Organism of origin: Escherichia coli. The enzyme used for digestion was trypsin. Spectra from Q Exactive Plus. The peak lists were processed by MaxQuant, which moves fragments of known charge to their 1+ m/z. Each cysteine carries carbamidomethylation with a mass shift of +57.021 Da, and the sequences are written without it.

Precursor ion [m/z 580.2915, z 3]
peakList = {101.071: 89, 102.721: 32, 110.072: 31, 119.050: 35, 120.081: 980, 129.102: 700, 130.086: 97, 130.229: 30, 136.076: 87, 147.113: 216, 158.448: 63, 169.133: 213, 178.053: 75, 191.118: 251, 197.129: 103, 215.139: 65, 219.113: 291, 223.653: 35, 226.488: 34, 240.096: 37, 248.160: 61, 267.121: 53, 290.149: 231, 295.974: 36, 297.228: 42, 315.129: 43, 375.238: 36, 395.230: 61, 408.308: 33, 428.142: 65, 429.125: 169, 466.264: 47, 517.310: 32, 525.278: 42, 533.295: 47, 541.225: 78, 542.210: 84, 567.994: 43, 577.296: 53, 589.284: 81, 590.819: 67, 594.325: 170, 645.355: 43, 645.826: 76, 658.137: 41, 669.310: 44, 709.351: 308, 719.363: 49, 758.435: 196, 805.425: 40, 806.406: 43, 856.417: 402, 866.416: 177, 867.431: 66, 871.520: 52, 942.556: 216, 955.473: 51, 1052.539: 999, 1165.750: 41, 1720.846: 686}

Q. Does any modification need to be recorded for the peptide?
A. Negative.

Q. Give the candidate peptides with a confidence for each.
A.
  QSDDLKPVFDQAFTK	99%

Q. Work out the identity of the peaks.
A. 101.07 -> a1, 120.08 -> imm F, 129.10 -> y1-H2O, 130.09 -> y1-NH3, 147.11 -> y1, 169.13 -> int. PV-CO, 191.12 -> int. AF-CO, 197.13 -> int. PV, 219.11 -> int. AF, 248.16 -> y2, 315.13 -> int. DQA, 395.23 -> y3, 428.14 -> b4-H2O, 429.13 -> b4-NH3, 466.26 -> y4, 541.23 -> b5-H2O, 542.21 -> b5-NH3, 577.30 -> y5-NH3, 590.82 -> y10++, 594.33 -> y5, 669.31 -> b6-H2O, 709.35 -> y6, 856.42 -> y7, 866.42 -> b8-NH3, 955.47 -> y8, 1052.54 -> y9